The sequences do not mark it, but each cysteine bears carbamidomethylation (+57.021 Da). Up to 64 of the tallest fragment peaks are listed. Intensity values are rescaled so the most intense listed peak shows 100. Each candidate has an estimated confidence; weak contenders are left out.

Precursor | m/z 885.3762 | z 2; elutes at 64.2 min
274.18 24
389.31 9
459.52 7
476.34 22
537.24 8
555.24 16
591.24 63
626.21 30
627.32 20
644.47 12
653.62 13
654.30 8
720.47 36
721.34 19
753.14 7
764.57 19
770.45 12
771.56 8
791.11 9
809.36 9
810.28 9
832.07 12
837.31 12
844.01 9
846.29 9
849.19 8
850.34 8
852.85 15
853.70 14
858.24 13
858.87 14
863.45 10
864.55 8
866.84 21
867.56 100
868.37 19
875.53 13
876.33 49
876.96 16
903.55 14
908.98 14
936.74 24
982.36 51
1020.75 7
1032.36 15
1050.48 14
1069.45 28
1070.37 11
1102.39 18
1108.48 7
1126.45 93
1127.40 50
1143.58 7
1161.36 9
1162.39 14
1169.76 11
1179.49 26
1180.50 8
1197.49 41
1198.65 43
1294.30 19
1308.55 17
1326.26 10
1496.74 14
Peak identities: y2+ +VR = 274.18, y3+ +D = 389.31, y4+ +S = 476.34, y5+ +N[+0.9840] = 591.24, y6+ +E = 720.47, y7+ +F = 867.56, y8+ +D = 982.36, y9+ +S = 1069.45, y10+ +G = 1126.45, y11+ +A = 1197.49, y14++ +SDQ = 764.57, b10+ = 1050.48, b11+ +E = 1179.49, y7-NH3+ = 850.34, y10-H2O+ = 1108.48, y12-NH3+ = 1308.55, b5-H2O+ = 555.24, b6-H2O+ = 626.21, b10-H2O+ = 1032.36, b11-NH3+ = 1162.39, precursor-H2O++ = 876.33, y6+ isotope = 721.34, y7+ isotope = 868.37, y9+ isotope = 1070.37, y10+ isotope = 1127.40
Putative peptide: ELSDQAGSDFEN[+0.9840]SDVR (secure, 99%)
Molecular formula: C71H108N20O33; Matched intensity: 61%; Backbone bonds with an ion: 11 of 15; Taxon: Mus musculus; Observed mass: 1768.738 Da

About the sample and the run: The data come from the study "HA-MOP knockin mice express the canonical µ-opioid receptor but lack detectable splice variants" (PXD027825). Sample: Mus musculus. Conditions of this sample: material: brain HA immunoprecipitate, HA-MOP gel band; genotype: HA-MOP knock-in (HA-tagged Oprm1); treatment: morphine; dose: 30 mg/kg i.p; time: 30 min; extract: anti-HA immunoprecipitation, in-gel tryptic digest. Protein cleavage by trypsin. Tandem mass spectra were obtained on LTQ Orbitrap Velos by means of CID fragmentation. Fragment m/z values are accurate only to about 0.5.